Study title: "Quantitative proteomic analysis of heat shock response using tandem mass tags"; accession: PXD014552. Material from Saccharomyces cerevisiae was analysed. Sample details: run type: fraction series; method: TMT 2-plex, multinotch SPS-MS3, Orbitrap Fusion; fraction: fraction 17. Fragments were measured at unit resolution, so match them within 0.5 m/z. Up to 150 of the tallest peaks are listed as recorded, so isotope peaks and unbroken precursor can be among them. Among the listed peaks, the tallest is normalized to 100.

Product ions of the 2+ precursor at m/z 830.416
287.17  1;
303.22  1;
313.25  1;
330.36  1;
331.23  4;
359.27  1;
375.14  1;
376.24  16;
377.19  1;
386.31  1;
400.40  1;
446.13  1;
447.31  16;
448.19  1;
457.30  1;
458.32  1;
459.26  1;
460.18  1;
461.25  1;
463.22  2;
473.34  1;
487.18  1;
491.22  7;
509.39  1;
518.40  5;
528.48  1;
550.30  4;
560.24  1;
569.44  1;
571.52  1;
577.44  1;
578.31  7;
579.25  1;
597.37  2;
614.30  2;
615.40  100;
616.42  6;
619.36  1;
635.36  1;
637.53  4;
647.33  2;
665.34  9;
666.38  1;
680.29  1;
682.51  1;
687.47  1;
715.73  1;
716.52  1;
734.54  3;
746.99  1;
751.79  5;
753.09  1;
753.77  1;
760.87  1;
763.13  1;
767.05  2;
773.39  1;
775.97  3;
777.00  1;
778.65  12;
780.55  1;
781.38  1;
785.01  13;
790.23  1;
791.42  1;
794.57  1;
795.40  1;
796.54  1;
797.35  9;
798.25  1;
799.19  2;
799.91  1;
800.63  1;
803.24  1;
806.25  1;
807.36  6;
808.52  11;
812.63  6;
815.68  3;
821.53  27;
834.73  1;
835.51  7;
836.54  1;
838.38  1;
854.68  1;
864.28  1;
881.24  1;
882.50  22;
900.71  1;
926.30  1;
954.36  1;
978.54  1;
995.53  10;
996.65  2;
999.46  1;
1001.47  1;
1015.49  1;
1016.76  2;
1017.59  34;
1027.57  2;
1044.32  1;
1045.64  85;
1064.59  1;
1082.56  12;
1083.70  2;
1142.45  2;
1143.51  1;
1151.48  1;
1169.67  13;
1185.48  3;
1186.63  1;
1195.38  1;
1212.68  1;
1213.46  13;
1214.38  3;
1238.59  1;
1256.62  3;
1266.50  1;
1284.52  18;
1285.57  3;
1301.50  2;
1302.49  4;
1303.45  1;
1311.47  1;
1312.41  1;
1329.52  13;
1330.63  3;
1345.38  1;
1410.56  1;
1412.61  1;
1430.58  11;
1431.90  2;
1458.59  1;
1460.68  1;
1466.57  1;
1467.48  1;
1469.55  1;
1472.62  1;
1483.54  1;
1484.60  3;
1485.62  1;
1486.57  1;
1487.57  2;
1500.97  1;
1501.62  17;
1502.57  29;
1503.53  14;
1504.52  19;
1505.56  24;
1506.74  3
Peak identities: 331.23 is b(1); 376.24 is y(1); 377.19 is y(1) M+1; 447.31 is y(2); 448.19 is y(2) M+1; 463.22 is a(2); 491.22 is b(2); 518.40 is y(3); 550.30 is a(3); 578.31 is b(3); 579.25 is b(3) M+1; 615.40 is y(4); 616.42 is y(4) M+1; 647.33 is b(4)-H2O; 665.34 is b(4); 666.38 is b(4) M+1; 778.65 is y(5); 797.35 is a(5); 807.36 is b(5)-H2O; 821.53 is precursor-H2O 2+; 835.51 is y(6); 836.54 is y(6) M+1; 882.50 is b(6); 995.53 is y(7); 996.65 is y(7) M+1; 1027.57 is b(7)-H2O; 1045.64 is b(7); 1082.56 is y(8); 1083.70 is y(8) M+1; 1169.67 is y(9); 1185.48 is a(9); 1213.46 is b(9); 1214.38 is b(9) M+1; 1256.62 is a(10); 1284.52 is b(10); 1285.57 is b(10) M+1; 1329.52 is y(10); 1330.63 is y(10) M+1
Candidates, best first:
- [+229.1629]-TC[+57.0215]SSC[+57.0215]GYPAAK[+229.1629] (secure, 99%)
Molecular formula: C64[13C]8H116N16[15N]2O22S2 | Calculated monoisotopic mass: 1658.8162 Da | Matched intensity: 62% | Protein match: Large ribosomal subunit protein eL37A (RPL37A, P49166) | Organism: Saccharomyces cerevisiae